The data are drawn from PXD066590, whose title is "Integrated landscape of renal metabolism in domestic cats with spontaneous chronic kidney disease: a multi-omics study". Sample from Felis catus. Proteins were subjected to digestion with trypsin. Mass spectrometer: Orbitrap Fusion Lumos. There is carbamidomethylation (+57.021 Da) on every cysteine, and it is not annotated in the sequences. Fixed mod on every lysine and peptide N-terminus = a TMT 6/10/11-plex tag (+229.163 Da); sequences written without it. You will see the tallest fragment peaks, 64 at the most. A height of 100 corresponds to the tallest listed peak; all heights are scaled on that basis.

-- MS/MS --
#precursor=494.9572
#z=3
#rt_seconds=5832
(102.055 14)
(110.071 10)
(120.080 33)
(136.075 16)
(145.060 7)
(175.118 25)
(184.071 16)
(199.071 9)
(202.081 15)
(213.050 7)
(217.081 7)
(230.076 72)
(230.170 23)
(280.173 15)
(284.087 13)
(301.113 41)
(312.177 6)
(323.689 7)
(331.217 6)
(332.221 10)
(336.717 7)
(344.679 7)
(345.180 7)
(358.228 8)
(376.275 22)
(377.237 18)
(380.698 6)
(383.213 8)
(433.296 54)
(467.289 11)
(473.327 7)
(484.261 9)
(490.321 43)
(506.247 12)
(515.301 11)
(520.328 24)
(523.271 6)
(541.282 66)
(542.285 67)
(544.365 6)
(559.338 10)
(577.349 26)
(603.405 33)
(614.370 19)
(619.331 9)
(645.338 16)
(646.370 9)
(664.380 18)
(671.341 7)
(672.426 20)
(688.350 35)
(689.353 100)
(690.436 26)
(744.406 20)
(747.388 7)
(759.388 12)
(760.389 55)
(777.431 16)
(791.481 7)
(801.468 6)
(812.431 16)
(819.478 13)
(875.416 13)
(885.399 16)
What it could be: {"FLLSESGSGK": "firm"}
Calculated mass: 1481.8495 Da; Precursor mass error: +0.2 ppm; Protein match: hexokinase (HK1, A0ABI7Y7U3); Position in protein: 581-590; Precursor neutral mass: 1481.850 Da; Residues whose order the peaks leave open: none
Annotated peaks: y1 376.275; y2 433.296; y3 520.328; y4 577.349; y5 664.380; b1 377.237; b2 490.321; b3 603.405; b4 690.436; b5 819.478; y4-H2O 559.338; y4-H2O(2+) 280.173; y5-H2O 646.370; y5-H2O(2+) 323.689; b4-H2O 672.426; b5-H2O 801.468; a5 791.481; int(GSG-H2O) 184.071; int(GSG) 202.081; immonium E 102.055; immonium F 120.080; tag ion 230.170